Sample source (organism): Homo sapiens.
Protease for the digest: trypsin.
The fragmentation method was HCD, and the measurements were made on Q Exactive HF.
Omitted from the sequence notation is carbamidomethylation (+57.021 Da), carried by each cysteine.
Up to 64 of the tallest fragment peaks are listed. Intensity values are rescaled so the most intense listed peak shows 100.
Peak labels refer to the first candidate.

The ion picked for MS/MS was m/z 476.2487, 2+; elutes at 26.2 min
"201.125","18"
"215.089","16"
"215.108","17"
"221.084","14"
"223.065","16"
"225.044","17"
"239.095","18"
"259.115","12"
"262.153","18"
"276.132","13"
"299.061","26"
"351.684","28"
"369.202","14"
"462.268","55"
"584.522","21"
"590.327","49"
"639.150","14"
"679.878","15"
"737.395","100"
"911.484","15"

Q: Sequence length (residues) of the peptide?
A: The peptide is 7 residues long.

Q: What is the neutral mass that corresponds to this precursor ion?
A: Result 950.483 Da; calc: (m/z − 1.00728) × 2.

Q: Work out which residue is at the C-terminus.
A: Arginine, symbol R.

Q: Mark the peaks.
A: 262.153 = y2, 369.202 = y5(2+), 462.268 = y3, 590.327 = y4, 737.395 = y5

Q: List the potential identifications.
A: DVFQK(+72.02)SR (90%)

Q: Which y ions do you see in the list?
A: y2, y3, y4 and y5.

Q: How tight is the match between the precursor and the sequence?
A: The mass error is +0.7 ppm, as the calculated m/z is 476.2483.

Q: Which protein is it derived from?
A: TAF6-like RNA polymerase II p300/CBP-associated factor-associated factor 65 kDa subunit 6L (TAF6L, Q9Y6J9), residues 545 to 551.

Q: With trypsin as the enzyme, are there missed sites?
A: There are none.